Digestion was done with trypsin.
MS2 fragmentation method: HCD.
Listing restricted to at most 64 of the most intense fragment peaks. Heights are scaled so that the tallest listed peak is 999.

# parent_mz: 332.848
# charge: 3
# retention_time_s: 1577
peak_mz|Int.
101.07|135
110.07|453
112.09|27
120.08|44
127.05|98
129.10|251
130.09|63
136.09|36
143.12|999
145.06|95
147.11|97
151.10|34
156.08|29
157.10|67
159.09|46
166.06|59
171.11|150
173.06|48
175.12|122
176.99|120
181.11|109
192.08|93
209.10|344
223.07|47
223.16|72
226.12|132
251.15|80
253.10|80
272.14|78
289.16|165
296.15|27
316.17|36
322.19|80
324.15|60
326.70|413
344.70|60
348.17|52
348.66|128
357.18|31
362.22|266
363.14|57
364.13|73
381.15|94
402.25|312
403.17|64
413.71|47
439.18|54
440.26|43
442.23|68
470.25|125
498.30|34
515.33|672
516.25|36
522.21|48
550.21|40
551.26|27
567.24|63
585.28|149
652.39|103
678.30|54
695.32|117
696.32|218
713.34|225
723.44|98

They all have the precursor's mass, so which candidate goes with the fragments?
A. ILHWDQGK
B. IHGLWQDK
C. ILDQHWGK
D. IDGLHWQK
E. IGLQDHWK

Candidate E.

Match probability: 99%
Ions assigned:
imm(Q) 101.07
imm(H) 110.07
y1-H2O 129.10
y1-NH3 130.09
a2 143.12
y1 147.11
imm(W) 159.09
b2 171.11
y2-NH3 316.17
y5-H2O++ 348.17
y5-NH3++ 348.66
y5++ 357.18
int. QDH 381.15
y6++ 413.71
int. DHW 439.18
y7++ 442.23
y3 470.25
y4 585.28
y5-H2O 695.32
y5-NH3 696.32
y5 713.34